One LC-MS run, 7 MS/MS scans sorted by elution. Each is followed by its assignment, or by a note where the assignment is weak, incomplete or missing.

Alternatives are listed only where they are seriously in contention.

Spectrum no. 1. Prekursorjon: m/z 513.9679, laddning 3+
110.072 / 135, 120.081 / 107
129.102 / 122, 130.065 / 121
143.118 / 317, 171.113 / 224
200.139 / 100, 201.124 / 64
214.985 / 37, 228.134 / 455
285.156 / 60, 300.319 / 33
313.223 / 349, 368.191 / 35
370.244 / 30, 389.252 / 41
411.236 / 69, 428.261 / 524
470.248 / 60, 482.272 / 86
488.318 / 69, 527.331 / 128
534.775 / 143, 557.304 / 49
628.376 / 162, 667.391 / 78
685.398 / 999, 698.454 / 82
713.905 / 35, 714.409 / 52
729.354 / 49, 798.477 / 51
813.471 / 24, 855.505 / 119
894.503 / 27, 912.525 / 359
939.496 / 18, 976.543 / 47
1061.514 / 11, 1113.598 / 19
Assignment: LSLLHYDPIVNKK
Conf.: 0.90
Precursor mass error: -0.1 ppm
Cleavages seen: 9 of 12
Peak assignments:
110.072  imm H
129.102  y1-H2O
201.124  b2
389.252  y3
470.248  b8++
488.318  y4
557.304  y9++
698.454  y6
713.905  y12++
714.409  y12++ M+1
813.471  y7
939.496  b8
976.543  y8
1113.598  y9

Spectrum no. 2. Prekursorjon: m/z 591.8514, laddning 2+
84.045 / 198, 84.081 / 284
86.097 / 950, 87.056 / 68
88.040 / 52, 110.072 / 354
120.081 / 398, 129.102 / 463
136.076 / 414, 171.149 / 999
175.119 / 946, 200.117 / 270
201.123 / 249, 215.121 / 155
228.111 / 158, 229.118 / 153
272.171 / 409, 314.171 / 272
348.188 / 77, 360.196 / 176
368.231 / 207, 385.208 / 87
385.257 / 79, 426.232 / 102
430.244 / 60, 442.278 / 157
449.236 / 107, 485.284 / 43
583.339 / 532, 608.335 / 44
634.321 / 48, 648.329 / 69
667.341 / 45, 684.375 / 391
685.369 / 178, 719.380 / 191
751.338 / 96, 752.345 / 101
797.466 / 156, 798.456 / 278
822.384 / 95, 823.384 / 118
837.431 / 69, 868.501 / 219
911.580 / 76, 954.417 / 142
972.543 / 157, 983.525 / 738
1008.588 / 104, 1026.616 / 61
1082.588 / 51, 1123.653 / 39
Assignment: RDLNSVLPLR
Conf.: 0.90
Precursor mass error: +0.2 ppm
Cleavages seen: 5 of 9
Peak assignments:
86.097  imm L/I
87.056  imm N
88.040  imm D
175.119  y1
368.231  y3-NH3
385.257  y3
583.339  p-NH3++
667.341  b6-H2O
685.369  b6
798.456  b7
911.580  y8
1008.588  b9
1026.616  y9

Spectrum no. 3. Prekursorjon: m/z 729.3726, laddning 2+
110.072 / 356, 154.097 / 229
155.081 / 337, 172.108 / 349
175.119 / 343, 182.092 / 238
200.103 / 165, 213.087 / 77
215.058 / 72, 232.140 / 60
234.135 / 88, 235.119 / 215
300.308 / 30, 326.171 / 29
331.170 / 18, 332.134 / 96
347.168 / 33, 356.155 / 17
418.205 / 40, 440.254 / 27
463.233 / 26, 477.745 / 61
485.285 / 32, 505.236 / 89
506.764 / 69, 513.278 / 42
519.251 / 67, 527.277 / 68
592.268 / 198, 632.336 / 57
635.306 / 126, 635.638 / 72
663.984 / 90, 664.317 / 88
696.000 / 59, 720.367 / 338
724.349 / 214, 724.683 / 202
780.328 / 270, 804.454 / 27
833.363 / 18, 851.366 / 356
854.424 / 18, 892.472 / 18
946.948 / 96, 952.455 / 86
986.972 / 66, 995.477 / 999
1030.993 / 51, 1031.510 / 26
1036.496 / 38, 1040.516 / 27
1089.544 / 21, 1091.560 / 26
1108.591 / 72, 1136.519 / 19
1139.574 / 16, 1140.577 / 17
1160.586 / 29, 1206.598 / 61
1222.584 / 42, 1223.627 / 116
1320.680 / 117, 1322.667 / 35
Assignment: HPDISYILGTEGR
Conf.: 0.99
Precursor mass error: -0.3 ppm
Cleavages seen: 8 of 12
Peak assignments:
110.072  imm H
175.119  y1
232.140  y2
235.119  b2
326.171  internal-PDI
332.134  b3-H2O
463.233  b4
519.251  y5
632.336  y6
720.367  p-H2O++
1108.591  y10
1206.598  y11-NH3
1223.627  y11
1320.680  y12

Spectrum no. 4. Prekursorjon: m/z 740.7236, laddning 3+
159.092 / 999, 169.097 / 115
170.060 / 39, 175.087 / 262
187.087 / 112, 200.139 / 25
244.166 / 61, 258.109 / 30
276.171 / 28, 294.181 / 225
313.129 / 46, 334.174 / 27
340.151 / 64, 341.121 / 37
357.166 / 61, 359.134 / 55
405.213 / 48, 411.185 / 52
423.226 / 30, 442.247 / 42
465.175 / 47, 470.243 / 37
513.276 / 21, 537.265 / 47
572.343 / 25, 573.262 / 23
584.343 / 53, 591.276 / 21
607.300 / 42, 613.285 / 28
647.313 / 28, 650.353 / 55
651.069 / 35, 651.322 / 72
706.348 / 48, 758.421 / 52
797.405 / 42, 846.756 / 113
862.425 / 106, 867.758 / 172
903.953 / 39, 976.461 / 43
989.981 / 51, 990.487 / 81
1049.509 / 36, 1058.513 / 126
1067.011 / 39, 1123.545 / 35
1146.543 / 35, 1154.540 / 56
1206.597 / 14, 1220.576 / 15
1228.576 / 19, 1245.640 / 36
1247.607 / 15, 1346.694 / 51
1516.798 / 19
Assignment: QEVAYIGITSSDVVWEAKPK
Conf.: 0.90
Precursor mass error: +0.7 ppm
Cleavages seen: 8 of 19
Peak assignments:
159.092  imm W
244.166  y2
258.109  b2
334.174  internal-VAY
340.151  b3-NH3
405.213  internal-AYIG
411.185  b4-NH3
572.343  y5
573.262  b5-H2O
591.276  b5
758.421  y6
1245.640  y11
1346.694  y12
1516.798  y14

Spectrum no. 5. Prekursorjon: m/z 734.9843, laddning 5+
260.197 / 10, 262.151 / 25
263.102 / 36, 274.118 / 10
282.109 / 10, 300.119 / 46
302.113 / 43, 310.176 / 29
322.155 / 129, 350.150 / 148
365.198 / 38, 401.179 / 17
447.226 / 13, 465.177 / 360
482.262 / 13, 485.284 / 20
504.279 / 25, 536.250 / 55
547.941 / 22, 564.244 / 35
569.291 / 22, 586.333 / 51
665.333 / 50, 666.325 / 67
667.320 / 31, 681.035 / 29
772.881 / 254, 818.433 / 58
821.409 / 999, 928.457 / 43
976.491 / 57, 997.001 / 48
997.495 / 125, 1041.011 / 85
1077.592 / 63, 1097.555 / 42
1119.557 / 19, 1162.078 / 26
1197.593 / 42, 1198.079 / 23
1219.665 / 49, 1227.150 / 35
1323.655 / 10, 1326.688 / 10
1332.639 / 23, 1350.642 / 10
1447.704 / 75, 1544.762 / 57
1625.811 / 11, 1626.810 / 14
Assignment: IKDMLNIPSSASHSLHPVLLPSDVFDQPQSVGNK
Conf.: 0.60
Peak assignments:
365.198  y7++
504.279  y5
667.320  y12++
681.035  b19+++
818.433  b23+++
1077.592  b20++
1227.150  b23++
Further peaks fit a co-eluting peptide: YWDVPPPGFEHITPMQYK, 3+, precursor 735.69. Ions: y2 310.176, b2 350.150, b3 465.177, b4 564.244, y5 666.325, y12 1447.704, y13 1544.762

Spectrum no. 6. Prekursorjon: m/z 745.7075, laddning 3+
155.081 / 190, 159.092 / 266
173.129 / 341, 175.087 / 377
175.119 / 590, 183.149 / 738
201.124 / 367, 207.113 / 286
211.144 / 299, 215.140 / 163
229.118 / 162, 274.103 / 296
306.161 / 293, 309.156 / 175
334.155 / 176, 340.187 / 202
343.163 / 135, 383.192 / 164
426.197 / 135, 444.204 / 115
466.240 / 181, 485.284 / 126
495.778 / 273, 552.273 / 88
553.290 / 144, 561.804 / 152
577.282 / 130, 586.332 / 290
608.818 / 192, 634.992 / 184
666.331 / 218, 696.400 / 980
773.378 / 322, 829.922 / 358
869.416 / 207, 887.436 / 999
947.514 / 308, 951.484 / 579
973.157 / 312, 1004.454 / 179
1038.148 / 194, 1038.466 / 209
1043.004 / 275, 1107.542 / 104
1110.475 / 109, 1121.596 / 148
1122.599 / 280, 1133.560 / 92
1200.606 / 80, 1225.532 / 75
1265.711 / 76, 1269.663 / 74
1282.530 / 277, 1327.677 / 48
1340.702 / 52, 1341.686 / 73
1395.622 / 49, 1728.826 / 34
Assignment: FWKDIVDDNEVRDLISDR
Conf.: 0.90
Precursor mass error: +1.7 ppm
Cleavages seen: 7 of 17
Peak assignments:
159.092  imm W
175.119  y1
306.161  a2
334.155  b2
343.163  internal-NEV
577.282  b4
608.818  y10++
666.331  y11++
773.378  y13++
829.922  y14++
887.436  y15++
951.484  y16++
1728.826  b14-NH3

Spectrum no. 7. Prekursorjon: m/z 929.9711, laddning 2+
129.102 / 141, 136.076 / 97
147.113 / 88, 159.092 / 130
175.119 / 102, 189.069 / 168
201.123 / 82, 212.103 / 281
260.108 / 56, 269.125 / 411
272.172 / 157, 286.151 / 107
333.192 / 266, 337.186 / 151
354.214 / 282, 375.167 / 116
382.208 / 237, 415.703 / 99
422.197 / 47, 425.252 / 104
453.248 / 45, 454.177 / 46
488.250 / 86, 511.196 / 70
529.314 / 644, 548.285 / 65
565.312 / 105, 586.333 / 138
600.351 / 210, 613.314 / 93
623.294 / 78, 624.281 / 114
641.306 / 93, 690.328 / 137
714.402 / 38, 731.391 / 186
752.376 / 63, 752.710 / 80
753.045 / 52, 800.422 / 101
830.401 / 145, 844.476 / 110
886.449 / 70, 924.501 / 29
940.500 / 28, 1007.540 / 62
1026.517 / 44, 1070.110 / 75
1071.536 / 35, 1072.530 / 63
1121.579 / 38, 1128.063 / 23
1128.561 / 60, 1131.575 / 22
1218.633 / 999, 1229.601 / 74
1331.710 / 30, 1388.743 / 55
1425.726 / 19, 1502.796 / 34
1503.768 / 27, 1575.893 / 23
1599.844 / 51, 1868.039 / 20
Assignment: GMAPNGLPNYIMAPVWK
Conf.: 0.99
Precursor mass error: +0.4 ppm
Cleavages seen: 14 of 16
Peak assignments:
129.102  y1-H2O
136.076  imm Y
147.113  y1
159.092  imm W
189.069  b2
212.103  internal-PN
260.108  b3
269.125  internal-PNG
333.192  y2
375.167  internal-PNY
382.208  internal-PNGL
454.177  b5-NH3
488.250  internal-LPNY
511.196  b6-NH3
529.314  y4
600.351  y5
613.314  a7
623.294  b7-H2O
624.281  b7-NH3
641.306  b7
690.328  internal-PNYIMA
731.391  y6
800.422  y14++
844.476  y7
1007.540  y8
1121.579  y9
1128.561  b11
1218.633  y10
1331.710  y11
1388.743  y12
1502.796  y13
1599.844  y14

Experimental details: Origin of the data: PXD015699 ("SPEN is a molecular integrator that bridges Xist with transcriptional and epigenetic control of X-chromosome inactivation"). Taxonomy: Mus musculus. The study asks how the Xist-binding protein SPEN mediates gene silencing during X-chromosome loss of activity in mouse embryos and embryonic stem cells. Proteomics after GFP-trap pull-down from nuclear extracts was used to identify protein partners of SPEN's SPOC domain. Recorded for this sample: material: nuclear extract; extract: GFP-trap immunoprecipitate. Peptides were produced with trypsin as the protease. Tandem mass spectra were obtained on Q Exactive HF-X by means of HCD fragmentation.